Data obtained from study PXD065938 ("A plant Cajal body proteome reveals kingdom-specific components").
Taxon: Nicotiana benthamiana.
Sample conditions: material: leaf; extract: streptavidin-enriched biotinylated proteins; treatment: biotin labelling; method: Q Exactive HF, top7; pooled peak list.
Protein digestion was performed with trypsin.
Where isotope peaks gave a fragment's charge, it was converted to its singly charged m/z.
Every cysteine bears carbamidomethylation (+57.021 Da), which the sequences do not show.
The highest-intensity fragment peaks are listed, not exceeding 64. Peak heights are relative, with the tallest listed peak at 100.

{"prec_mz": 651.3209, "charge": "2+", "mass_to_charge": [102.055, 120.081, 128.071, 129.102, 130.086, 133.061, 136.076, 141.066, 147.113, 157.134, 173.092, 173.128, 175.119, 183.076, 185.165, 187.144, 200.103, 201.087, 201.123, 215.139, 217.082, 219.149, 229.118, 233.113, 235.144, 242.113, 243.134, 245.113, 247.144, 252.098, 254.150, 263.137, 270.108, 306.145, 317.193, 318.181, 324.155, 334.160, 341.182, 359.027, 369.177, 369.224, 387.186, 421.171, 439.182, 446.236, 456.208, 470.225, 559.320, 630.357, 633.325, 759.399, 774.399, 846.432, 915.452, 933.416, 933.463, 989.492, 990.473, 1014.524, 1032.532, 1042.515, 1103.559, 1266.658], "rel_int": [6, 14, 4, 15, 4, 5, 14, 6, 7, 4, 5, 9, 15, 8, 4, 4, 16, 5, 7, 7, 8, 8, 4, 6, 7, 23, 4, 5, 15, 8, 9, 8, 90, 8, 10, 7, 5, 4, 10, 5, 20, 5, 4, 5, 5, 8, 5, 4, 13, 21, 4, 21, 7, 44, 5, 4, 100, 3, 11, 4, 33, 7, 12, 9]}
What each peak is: {"102.055": "imm E", "128.071": "a(1)", "173.092": "internal EA-CO", "175.119": "y(1)", "183.076": "internal EA-H2O", "201.087": "internal EA", "215.139": "internal LE-CO", "217.082": "internal SE", "242.113": "a(2)", "243.134": "internal LE", "252.098": "b(2)-H2O", "270.108": "b(2)", "317.193": "y(3)", "341.182": "a(3)", "369.177": "b(3)", "439.182": "b(4)-NH3", "446.236": "y(4)", "456.208": "b(4)", "559.320": "y(5)", "630.357": "y(6)", "759.399": "y(7)", "846.432": "y(8)", "915.452": "y(9)-H2O", "933.463": "y(9)", "1014.524": "y(10)-H2O", "1032.532": "y(10)"}
Leading candidate: [+26.0157]-ENVSSEALEAAR - probable
Error: +1.0 ppm | Share of listed intensity explained: 64% | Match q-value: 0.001 | Residues the ladder does not order: E1-N2